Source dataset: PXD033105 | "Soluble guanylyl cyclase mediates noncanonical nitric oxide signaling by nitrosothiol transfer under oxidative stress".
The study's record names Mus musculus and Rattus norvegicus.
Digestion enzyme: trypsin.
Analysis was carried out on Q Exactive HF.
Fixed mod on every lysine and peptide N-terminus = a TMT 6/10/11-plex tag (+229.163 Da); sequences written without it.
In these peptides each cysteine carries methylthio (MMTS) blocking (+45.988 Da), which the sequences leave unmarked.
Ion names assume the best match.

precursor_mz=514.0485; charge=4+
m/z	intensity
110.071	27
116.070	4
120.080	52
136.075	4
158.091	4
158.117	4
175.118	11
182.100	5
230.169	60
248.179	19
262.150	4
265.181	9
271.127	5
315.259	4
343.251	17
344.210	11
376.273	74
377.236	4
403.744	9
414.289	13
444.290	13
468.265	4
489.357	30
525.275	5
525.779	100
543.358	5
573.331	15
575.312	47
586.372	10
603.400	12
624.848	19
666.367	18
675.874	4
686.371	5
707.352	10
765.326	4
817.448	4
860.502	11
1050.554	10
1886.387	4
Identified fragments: 120.08 immonium F | 230.17 cleaved tag | 344.21 b(4)²⁺ | 376.27 y(1) | 377.24 b(1) | 468.27 b(6)²⁺ | 489.36 y(2) | 525.78 b(7)²⁺ | 573.33 b(3)-NH3 | 575.31 b(8)²⁺ | 586.37 y(3)-NH3 | 603.40 y(3) | 624.85 b(9)²⁺ | 666.37 b(10)-H2O²⁺ | 817.45 b(5)-NH3 | 1050.55 b(7)
Assignment: FRGPFTDVVTTNLK (confidence 0.99)
Mass error: -6.1 ppm
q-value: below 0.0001
Measured neutral mass: 2052.165 Da
Residues the ladder does not order: R2-P4, F5-T6